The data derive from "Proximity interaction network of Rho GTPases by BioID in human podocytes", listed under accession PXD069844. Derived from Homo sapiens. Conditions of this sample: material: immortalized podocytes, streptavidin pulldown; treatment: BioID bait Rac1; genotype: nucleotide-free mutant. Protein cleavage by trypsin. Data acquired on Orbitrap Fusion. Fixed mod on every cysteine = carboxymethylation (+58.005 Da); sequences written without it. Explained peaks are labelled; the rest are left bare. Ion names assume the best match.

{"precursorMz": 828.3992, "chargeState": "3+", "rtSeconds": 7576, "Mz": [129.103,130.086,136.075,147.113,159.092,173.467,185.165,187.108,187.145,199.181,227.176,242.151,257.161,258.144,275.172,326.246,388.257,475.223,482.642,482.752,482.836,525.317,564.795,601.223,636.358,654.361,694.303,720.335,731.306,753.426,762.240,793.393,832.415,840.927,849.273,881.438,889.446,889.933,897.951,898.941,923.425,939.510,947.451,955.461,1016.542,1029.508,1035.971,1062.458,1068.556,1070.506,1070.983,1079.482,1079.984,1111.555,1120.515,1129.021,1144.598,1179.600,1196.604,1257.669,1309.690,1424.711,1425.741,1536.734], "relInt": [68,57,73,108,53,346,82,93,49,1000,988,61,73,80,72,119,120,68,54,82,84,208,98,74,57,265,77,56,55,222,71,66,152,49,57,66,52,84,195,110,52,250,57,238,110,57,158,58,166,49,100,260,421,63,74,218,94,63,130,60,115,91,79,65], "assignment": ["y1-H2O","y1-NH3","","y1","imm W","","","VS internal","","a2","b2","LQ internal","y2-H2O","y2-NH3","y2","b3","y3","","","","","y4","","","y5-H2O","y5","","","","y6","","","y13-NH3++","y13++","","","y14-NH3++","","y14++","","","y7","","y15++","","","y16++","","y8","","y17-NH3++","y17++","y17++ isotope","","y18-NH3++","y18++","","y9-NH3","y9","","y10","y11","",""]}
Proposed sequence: ILVSCN[+0.9840]NQQDLQEWVEHLQK (confidence 85%); else ILVSCNN[+0.9840]QQDLQEWVEHLQK (confidence 10%)
Same sequence; the site is what is uncertain.
Molecular formula: C107H167N29O37S
Monoisotopic mass: 2482.1798 Da
Cleavages seen: 17 of 19
Source protein: Rho guanine nucleotide exchange factor 7 (ARHGEF7, Q14155)
Order not shown by the fragments: none